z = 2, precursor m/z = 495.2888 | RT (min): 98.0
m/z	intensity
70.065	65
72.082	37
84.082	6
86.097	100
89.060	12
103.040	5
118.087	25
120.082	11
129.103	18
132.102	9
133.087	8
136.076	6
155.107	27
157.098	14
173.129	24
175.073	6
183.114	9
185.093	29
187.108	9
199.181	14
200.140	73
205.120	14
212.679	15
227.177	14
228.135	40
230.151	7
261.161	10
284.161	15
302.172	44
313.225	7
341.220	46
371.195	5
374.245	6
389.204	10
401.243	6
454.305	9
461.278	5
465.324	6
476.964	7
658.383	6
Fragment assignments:
imm(P): 70.065
imm(V): 72.082
imm(L/I): 86.097
y1: 118.087
imm(F): 120.082
int(SP-28): 157.098
int(SP): 185.093
y2-18: 187.108
int(LI-28): 199.181
a2: 200.140
y2: 205.120
int(LI): 227.177
b2: 228.135
int(IF): 261.161
y3-18: 284.161
y3: 302.172
a3: 313.225
b3: 341.220
y4-18: 371.195
int(IIF): 374.245
y4: 389.204
b4: 454.305
int(IIFS): 461.278
Best candidate: NLIIFSPSV
Assignment confidence: confident
Theoretical neutral mass: 988.5593 Da
Explained intensity: 77%
Backbone bonds with an ion: 7 of 8
Species: Homo sapiens
Measured neutral mass: 988.563 Da

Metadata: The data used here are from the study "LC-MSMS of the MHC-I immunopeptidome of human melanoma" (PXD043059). Sample species: Homo sapiens. Conditions of this sample: extract: MHC class I immunoprecipitated peptides. Enzyme: none (no digestion step). Acquisition instrument: orbitrap.